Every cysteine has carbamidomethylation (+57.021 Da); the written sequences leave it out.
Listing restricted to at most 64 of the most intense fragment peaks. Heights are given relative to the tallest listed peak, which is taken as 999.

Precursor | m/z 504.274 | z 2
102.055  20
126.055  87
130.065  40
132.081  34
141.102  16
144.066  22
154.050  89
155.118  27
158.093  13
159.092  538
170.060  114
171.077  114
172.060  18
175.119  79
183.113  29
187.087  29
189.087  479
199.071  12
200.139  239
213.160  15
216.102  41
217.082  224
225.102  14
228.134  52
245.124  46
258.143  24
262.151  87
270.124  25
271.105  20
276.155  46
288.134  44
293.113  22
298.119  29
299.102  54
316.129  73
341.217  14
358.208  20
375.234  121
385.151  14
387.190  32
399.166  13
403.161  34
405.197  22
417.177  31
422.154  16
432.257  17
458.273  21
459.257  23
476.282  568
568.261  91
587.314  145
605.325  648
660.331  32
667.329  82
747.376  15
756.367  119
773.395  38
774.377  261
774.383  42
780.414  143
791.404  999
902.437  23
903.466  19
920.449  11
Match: NIIVYEEK
Match probability: 90%
Calculated mass: 1006.5335 Da
Precursor neutral mass: 1006.533 Da
Stretches of unproven order: N1-I2, E7-K8
Matched peaks:
200.139  a2
780.414  y6
568.261  y4
667.329  y5
228.134  b2
276.155  y2
387.190  y3-H2O
258.143  y2-H2O
405.197  y3
102.055  imm E
341.217  b3
Looks chimeric with: SEWETLSR (2+), giving y1 175.119, b2 217.082, y2 262.151, y3 375.234, b3 403.161, y4 476.282, y5 605.325, y6 791.404, y7 920.449

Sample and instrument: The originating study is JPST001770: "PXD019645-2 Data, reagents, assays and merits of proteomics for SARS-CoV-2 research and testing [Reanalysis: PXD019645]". Cell line proteomes, deep-scale with peptide fractionation; LC-MS/MS on an Orbitrap Fusion Lumos; reanalysed with MaxQuant. The enzyme used for digestion was trypsin. The data come from Orbitrap Fusion Lumos.